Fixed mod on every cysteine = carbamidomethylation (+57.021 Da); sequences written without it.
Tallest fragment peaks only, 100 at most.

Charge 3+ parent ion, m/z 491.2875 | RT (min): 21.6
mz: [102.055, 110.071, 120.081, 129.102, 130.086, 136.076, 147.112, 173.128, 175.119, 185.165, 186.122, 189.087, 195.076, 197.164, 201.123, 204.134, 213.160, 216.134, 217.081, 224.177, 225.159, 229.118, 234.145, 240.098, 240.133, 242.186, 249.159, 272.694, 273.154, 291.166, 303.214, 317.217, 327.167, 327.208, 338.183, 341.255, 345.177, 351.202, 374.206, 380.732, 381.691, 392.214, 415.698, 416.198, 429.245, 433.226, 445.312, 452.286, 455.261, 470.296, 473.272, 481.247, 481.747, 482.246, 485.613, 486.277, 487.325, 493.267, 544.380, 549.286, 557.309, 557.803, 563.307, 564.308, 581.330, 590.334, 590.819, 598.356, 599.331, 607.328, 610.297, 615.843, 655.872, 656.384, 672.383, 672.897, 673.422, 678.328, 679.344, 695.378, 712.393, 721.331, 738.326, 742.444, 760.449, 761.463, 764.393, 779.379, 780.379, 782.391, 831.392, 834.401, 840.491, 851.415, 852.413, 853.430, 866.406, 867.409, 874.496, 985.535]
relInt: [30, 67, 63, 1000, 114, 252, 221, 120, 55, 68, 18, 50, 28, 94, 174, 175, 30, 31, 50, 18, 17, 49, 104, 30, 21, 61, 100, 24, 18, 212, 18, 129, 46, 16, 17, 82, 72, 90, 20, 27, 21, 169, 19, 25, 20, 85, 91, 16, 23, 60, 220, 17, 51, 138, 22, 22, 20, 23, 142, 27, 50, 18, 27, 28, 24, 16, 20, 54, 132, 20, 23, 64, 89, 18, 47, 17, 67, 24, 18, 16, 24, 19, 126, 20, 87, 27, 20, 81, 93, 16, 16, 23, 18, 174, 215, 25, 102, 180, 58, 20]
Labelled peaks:
- 102.055: imm(E)
- 129.102: y1-H2O
- 130.086: y1-NH3
- 147.112: y1
- 186.122: y2-H2O
- 204.134: y2
- 224.177: b2-H2O
- 225.159: b2-NH3
- 242.186: b2
- 272.694: y5^2+
- 291.166: b5-NH3^2+
- 317.217: y3
- 341.255: b3
- 380.732: y7^2+
- 445.312: y4
- 452.286: b4-H2O
- 470.296: b4
- 485.613: parent-NH3^3+
- 493.267: y9-NH3^2+
- 544.380: y5
- 581.330: b5-NH3
- 598.356: b5
- 607.328: y11-NH3^2+
- 615.843: y11^2+
- 672.383: y12^2+
- 673.422: y6
- 695.378: b6-NH3
- 712.393: b6
- 742.444: y7-H2O
- 760.449: y7
- 874.496: y8
- 985.535: y9-NH3
Peptide: KLVEQNSEVKLGK
P(correct): 99%
Modified residues: none
Molecular formula: C64H114N18O21
Cleavages seen: 12 of 12
Precursor neutral mass: 1470.841 Da
Residues the ladder does not order: none
Apparently also in the isolation window: ISTDSDITK, charge 2, m/z 490.25; its peaks: b2 201.123, y5 563.307, y6 678.328, y7 779.379, y8 866.406

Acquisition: Sampled organism(s): Nasonia vitripennis. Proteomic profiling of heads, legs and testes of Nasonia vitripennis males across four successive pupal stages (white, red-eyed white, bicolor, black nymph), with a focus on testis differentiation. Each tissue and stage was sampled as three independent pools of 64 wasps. Protease: trypsin. MS used: Q Exactive HF.